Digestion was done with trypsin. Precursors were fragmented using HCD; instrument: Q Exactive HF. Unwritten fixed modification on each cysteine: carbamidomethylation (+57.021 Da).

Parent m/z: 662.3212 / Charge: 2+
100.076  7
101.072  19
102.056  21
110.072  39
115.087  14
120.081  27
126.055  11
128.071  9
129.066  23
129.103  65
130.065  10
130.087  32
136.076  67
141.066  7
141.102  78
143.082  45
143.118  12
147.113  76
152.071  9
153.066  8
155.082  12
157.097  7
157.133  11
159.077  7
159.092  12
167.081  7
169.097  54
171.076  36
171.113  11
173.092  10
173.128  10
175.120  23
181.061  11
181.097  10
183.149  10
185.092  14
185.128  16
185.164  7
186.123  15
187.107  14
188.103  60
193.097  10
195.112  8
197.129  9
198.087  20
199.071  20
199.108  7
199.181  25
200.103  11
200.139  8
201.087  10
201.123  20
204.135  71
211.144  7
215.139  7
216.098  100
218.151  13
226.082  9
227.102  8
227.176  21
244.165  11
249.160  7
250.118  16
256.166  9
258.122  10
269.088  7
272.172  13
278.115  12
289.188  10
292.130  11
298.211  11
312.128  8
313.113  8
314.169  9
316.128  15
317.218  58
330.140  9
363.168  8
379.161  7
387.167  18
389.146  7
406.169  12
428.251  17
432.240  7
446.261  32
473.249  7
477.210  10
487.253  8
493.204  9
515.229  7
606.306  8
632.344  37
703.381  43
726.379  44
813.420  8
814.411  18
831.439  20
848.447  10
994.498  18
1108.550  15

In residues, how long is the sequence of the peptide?
11 residues long.

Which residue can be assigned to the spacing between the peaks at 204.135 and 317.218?
Gap 113.083: leucine or isoleucine (L/I), residue mass 113.084.

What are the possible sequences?
NTNYQAWELGK, secure, 99%

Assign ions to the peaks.
y1 at 147.113, y2 at 204.135, y3 at 317.218, y4 at 446.261, y5 at 632.344, y6 at 703.381, y7 at 831.439, y8 at 994.498, y9 at 1108.550, b2 at 216.098, b3 at 330.140, b4 at 493.204, y1-H2O at 129.103, y1-NH3 at 130.087, y2-H2O at 186.123, y2-NH3 at 187.107, y4-H2O at 428.251, y7-H2O at 813.420, y7-NH3 at 814.411, b2-H2O at 198.087, b2-NH3 at 199.071, b3-H2O at 312.128, b3-NH3 at 313.113, a2 at 188.103, LG-CO internal at 143.118, LG internal at 171.113, QA internal at 200.103, NY-CO internal at 250.118, AW internal at 258.122, NY internal at 278.115, YQ internal at 292.130, WE internal at 316.128, YQA internal at 363.168, TNY internal at 379.161, AWE internal at 387.167, NYQA internal at 477.210, QAWE internal at 515.229, Imm-Q at 101.072, Imm-E at 102.056, Imm-Y at 136.076, Imm-W at 159.092

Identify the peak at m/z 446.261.
Ion y4 is the peak at m/z 446.261: the last 4 residues (ELGK), charge 1+.

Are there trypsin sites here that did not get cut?
No missed sites.